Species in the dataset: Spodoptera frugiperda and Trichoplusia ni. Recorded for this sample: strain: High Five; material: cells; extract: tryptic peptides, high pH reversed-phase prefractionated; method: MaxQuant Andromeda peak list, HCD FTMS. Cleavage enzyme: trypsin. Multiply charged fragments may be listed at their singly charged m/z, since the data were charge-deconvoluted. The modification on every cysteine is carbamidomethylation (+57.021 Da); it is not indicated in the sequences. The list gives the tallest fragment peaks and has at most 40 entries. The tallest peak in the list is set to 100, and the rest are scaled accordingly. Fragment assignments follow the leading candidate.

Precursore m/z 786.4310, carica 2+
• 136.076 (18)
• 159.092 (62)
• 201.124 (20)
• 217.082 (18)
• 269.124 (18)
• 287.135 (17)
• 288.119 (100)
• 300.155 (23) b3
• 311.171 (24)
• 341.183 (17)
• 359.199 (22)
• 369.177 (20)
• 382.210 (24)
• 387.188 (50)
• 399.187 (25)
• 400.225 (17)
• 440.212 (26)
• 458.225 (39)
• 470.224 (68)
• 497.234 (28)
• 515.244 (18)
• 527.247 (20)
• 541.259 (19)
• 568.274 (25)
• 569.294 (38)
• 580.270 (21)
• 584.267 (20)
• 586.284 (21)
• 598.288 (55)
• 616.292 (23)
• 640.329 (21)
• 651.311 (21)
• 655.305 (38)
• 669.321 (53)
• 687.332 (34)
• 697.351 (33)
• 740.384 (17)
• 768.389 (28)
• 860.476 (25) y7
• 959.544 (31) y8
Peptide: ADLAELVLEETLQK
Chance of being right: 60%
Close rivals: -
Precursor neutral mass: 1570.847 Da